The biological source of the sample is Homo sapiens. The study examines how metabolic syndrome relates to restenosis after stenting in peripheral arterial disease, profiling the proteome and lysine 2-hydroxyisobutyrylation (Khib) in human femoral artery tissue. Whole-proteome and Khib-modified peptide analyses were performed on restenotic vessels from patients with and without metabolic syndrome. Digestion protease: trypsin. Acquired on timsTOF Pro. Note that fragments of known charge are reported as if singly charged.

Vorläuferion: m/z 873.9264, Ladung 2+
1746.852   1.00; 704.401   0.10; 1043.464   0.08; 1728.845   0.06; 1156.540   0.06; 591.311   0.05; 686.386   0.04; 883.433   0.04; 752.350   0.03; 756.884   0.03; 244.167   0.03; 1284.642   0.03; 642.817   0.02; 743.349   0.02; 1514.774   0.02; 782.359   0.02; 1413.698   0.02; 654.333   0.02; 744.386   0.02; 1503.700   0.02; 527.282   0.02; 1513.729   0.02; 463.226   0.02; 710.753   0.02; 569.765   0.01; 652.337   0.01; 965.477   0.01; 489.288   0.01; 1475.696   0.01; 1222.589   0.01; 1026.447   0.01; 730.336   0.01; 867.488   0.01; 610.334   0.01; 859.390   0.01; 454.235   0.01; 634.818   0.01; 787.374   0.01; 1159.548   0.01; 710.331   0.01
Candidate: SFVEKLC[Carbamidomethyl]TEQGSHPK
How sure: almost certain, 99%
Chemical formula: C75H119N21O25S
Explained intensity: 84%
Bonds covered: 9 of 14
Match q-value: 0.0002
Protein match: Myosin-11 (MYH11, P35749)
Residues: 548-562
Observed mass: 1745.838 Da
Ion assignments:
* 244.167 = y2+ +PK
* 883.433 = y8+
* 1043.464 = y9+ +C[Carbamidomethyl]
* 1156.540 = y10+ +L
* 1284.642 = y11+ +K
* 642.817 = y11++
* 1413.698 = y12+ +E
* 756.884 = y13++ +V
* 463.226 = b4+
* 591.311 = b5+ +K
* 704.401 = b6+ +L
* 965.477 = b8+ +C[Carbamidomethyl]T
* 1222.589 = b10+ +EQ
* 1503.700 = b13+ +GSH
* 752.350 = b13++
* 1026.447 = y9-NH3+
* 569.765 = y10-H2O++
* 686.386 = b6-H2O+
* 743.349 = b13-H2O++
* 1475.696 = a13+
* 1746.852 = precursor+